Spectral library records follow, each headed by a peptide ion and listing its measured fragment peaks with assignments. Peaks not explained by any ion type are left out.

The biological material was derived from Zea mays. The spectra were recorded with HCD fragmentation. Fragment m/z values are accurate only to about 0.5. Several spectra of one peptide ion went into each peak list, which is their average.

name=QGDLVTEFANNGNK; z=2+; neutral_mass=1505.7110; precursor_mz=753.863
m/e       intensity Ion
994.53    1000      y9
745.04    418       parent-H2O++
764.48    389       y7
995.51    389       y9 13C
301.18    344       b3
1093.58   297       y10
893.51    274       y8
283.20    257       b3-H2O
617.35    231       y6
397.26    222       b4-NH3
546.33    198       y5
977.48    194       y9-NH3
432.27    148       y4
765.48    146       y7 13C
414.23    136       b4
396.27    135       b4-H2O
1094.59   135       y10 13C
496.33    130       b5-NH3
495.33    124       b5-H2O
894.43    119       y8 13C
318.23    115       y3
386.24    114       a4
147.09    114       y1
186.20    108       b2
747.45    107       y7-NH3
529.35    106       y5-NH3
618.46    82        y6 13C
597.38    80        b6-NH3
169.09    79        b2-NH3
1206.70   76        y11
872.54    76        b8-H2O
513.36    76        b5
485.29    72        a5
398.20    72        b4-NH3 13C
Estimated probability: 0.99